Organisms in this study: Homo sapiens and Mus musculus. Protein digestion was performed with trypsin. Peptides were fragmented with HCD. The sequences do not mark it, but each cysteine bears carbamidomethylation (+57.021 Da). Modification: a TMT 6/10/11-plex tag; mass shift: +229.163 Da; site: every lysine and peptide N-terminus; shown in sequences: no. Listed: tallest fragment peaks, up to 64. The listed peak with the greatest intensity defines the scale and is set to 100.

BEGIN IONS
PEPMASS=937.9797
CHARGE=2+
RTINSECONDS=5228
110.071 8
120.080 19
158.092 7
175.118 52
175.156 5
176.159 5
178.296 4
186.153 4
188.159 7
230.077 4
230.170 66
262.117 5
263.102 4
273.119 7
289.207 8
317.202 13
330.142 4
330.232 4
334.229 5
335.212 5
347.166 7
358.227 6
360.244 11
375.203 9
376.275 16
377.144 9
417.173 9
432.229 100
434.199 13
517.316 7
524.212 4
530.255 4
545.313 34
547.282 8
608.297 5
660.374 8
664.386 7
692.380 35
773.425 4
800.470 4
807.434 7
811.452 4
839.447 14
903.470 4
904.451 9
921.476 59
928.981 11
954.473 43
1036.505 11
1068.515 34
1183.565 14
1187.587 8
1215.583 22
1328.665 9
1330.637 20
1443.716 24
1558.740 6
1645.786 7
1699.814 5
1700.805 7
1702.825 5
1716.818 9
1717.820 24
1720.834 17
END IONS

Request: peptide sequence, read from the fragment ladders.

The precursor is at m/z 937.9797, its charge is 2+, and its neutral mass is 1873.945 Da.

y series (read from the C-terminus; start 19.018, water plus a proton):
y1 175.118: +156.100 = R
y3 347.166: +172.048 = a gap, perhaps D + G
y4 434.199: +87.033 = S
y5 547.282: +113.083 = L/I
y7 807.434: +260.152 = a gap, perhaps F + L/I
y8 921.476: +114.042 = N
y9 1036.505: +115.029 = D
y10 1183.565: +147.060 = F
y11 1330.637: +147.072 = F
y12 1443.716: +113.079 = L/I
y13 1558.740: +115.024 = D
How far from the last y ion to MH+? 316.21 = S with the terminal +229.16

b ladder, starting at 1.007 for a proton, read from the N-terminus:
b1 317.202: +316.195 = S with the terminal +229.16
b2 432.229: +115.027 = D
b3 545.313: +113.084 = L/I
b4 692.380: +147.067 = F
b5 839.447: +147.067 = F
b6 954.473: +115.026 = D
b7 1068.515: +114.042 = N
b8 1215.583: +147.068 = F
b9 1328.665: +113.082 = L/I

So far the sequence reads SDLFFDNFLLS<172.048>R, with masses in place of the unread parts. Any L could be I.

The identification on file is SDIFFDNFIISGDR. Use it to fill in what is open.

Gap 172.048 -> GD (172.048)
Calculated mass 1873.941 Da; observed 1873.945 Da.

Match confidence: secure
Fragment matches:
* 175.118 = y1
* 347.166 = y3
* 434.199 = y4
* 547.282 = y5
* 807.434 = y7
* 921.476 = y8
* 1036.505 = y9
* 1183.565 = y10
* 1330.637 = y11
* 1443.716 = y12
* 1558.740 = y13
* 317.202 = b1
* 432.229 = b2
* 545.313 = b3
* 692.380 = b4
* 839.447 = b5
* 954.473 = b6
* 1068.515 = b7
* 1215.583 = b8
* 1328.665 = b9
* 158.092 = y1-17
* 273.119 = y2-17
* 330.142 = y3-17
* 417.173 = y4-17
* 530.255 = y5-17
* 903.470 = y8-18
* 904.451 = y8-17
* 289.207 = a1
* 517.316 = a3
* 664.386 = a4
* 811.452 = a5
* 1187.587 = a8
* 230.077 = internal-DN
* 262.117 = internal-NF
* 263.102 = internal-FD
* 375.203 = internal-NFI
* 377.144 = internal-FDN
* 524.212 = internal-FFDN
* 120.080 = immonium F
* 230.170 = whole tag